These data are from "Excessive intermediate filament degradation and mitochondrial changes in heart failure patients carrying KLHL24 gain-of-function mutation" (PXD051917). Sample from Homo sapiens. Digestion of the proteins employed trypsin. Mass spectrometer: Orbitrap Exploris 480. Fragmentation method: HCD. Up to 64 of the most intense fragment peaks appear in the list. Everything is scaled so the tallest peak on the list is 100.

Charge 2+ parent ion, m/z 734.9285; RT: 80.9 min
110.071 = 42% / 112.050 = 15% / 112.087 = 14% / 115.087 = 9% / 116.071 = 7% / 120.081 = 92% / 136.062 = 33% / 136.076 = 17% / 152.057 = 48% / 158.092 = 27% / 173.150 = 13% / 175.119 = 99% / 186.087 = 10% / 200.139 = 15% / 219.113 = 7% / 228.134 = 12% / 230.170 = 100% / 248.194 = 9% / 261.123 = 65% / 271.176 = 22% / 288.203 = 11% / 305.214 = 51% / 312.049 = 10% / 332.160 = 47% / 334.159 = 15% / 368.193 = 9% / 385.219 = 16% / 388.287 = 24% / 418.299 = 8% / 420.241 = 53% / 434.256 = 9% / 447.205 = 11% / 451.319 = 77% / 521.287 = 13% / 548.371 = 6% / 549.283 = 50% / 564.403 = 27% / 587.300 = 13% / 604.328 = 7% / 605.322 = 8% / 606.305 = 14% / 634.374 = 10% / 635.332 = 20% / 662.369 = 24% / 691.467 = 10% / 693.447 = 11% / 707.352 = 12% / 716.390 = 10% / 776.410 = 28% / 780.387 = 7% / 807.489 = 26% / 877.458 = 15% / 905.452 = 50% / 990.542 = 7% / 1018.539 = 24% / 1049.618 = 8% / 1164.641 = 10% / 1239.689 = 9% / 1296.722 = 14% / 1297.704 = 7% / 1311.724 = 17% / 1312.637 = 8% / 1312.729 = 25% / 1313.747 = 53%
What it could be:
#1 (tmtpro)-DEINELK(tmtpro), 0.98
PTMs: a TMTpro tag on the N-terminus and a TMTpro tag on K7
Precursor mass error: -0.4 ppm
Share of listed intensity explained: 31%
Bond coverage: 6 of 6
Protein: Coiled-coil domain-containing protein 141 (CCDC141, Q6ZP82)
Protein positions: 904-910
Protein's organism: Homo sapiens
Measured neutral mass: 1467.842 Da
Order not fixed by the main ion series: none
Ion assignments:
m/z 451.319: y1 +K(tmtpro)
m/z 564.403: y2 +L
m/z 693.447: y3 +E
m/z 807.489: y4 +N
m/z 1049.618: y6 +EI
m/z 420.241: b1 +(tmtpro)-D
m/z 549.283: b2 +E
m/z 662.369: b3 +I
m/z 776.410: b4 +N
m/z 905.452: b5 +E
m/z 1018.539: b6 +L
m/z 521.287: a2
m/z 634.374: a3
m/z 877.458: a5
m/z 990.542: a6
m/z 305.214: whole tag